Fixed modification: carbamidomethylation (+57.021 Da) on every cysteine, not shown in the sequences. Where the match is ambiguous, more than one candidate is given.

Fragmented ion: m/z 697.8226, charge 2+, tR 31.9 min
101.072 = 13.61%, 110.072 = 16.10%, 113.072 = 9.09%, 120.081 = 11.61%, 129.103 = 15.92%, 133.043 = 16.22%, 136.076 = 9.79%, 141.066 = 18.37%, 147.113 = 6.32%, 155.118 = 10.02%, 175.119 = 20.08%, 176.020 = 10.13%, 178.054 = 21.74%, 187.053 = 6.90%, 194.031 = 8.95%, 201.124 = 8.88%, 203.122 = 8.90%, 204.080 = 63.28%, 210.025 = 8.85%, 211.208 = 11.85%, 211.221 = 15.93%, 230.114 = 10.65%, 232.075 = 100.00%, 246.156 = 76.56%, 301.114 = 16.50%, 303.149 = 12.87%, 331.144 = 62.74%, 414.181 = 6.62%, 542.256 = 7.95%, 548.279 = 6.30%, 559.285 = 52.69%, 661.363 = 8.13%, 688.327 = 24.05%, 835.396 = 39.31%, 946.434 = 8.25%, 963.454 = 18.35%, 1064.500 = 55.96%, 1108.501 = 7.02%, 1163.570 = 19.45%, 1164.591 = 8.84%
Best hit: CAVTQFEPTDAR
Conf.: very high, 99%
Mods: only the fixed ones
Theoretical neutral mass: 1393.6296 Da
Intensity explained: 74%
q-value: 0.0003
Order not fixed by the main ion series: C1-A2, P8-D10
Explained peaks: 175.12 [y1+]; 246.16 [y2+]; 559.29 [y5+]; 688.33 [y6+]; 835.40 [y7+]; 963.45 [y8+]; 1064.50 [y9+]; 1163.57 [y10+]; 232.08 [b2+]; 331.14 [b3+]; 542.26 [y5-NH3+]; 946.43 [y8-NH3+]; 414.18 [b4-H2O+]; 133.04 [a1+]; 204.08 [a2+]; 303.15 [a3+]; 201.12 [int(VT)]; 230.11 [int(TQ)]; 101.07 [Q immonium]; 120.08 [F immonium]

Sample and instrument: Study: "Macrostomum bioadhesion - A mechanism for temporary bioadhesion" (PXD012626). The sample material stems from Macrostomum lignano. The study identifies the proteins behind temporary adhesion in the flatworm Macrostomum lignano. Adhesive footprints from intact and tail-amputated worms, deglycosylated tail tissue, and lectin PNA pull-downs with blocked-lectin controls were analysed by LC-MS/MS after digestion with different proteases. The sample: strain: DV1; material: tail tissue; extract: deglycosylated. Digested with trypsin. The fragmentation method was HCD, and the measurements were made on Q Exactive.